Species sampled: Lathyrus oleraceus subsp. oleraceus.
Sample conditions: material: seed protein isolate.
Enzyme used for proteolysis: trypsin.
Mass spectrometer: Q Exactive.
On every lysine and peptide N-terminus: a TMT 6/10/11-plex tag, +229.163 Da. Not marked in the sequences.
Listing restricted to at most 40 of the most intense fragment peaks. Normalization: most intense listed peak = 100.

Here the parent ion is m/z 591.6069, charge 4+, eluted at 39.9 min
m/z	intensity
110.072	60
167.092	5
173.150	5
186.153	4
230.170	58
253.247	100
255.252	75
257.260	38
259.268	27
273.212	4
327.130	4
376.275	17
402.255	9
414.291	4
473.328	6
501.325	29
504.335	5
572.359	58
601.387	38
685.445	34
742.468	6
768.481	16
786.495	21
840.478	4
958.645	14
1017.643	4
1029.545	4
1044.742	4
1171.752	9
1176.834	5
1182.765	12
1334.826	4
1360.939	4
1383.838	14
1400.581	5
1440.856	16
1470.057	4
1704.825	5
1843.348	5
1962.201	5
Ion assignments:
immonium H: 110.072
whole tag: 230.170
a1: 273.212
int. PDN: 327.130
y1: 376.275
b2: 402.255
a3: 473.328
b3: 501.325
y2: 504.335
b4: 572.359
y3: 601.387
b5: 685.445
b6-18: 768.481
b6: 786.495
y4: 958.645
y6: 1171.752
y8: 1383.838
y9: 1440.856
Proposed peptide: ATVALTHGPDNVKPQK
Reliability: 99%
Modified residues: only the fixed ones
Formula: C97[13C]12H182N25[15N]3O29
Calculated mass: 2362.3941 Da
Intensity explained: 56%
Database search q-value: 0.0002
Measured neutral mass: 2362.398 Da